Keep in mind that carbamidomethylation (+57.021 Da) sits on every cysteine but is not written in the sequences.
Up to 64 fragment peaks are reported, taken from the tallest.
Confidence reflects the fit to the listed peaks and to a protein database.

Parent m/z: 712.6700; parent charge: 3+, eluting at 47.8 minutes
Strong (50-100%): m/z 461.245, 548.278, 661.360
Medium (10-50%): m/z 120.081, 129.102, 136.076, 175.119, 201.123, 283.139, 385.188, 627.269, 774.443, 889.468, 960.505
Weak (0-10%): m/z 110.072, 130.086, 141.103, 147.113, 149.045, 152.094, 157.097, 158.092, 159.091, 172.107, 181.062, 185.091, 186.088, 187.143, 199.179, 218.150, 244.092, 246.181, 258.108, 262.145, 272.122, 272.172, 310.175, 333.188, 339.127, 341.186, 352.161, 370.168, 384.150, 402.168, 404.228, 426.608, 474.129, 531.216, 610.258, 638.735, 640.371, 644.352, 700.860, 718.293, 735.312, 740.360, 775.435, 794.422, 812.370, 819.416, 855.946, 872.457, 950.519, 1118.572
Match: SGQEFWPGQSAADILSGAASR as its M+1 isotope 0.75; alternatively SGQEFWPGQ(deam)SAADILSGAASR 0.15
Protein: GDP-fucose protein O-fucosyltransferase 2 (POFUT2, Q9Y2G5)
Position in protein: 22-42
Precursor neutral mass: 2134.988 Da (M+1 peak)
Fragment matches under the best match: {"immonium F": 120.08, "y1-NH3": 158.09, "immonium W": 159.09, "y1": 175.12, "internal GQ": 186.09, "internal LS": 201.12, "internal QE": 258.11, "internal PGQ": 283.14, "y3": 333.19, "internal PGQS": 370.17, "b4-H2O": 384.15, "b4": 402.17, "y4": 404.23, "y5": 461.25, "b5-H2O": 531.22, "y6": 548.28, "y7": 661.36, "y15++": 700.86, "b6": 735.31, "y8": 774.44, "y9-NH3": 872.46, "y9": 889.47, "y10": 960.51, "y12": 1118.57}

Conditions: Organism(s): Homo sapiens. The spectra were recorded with HCD fragmentation.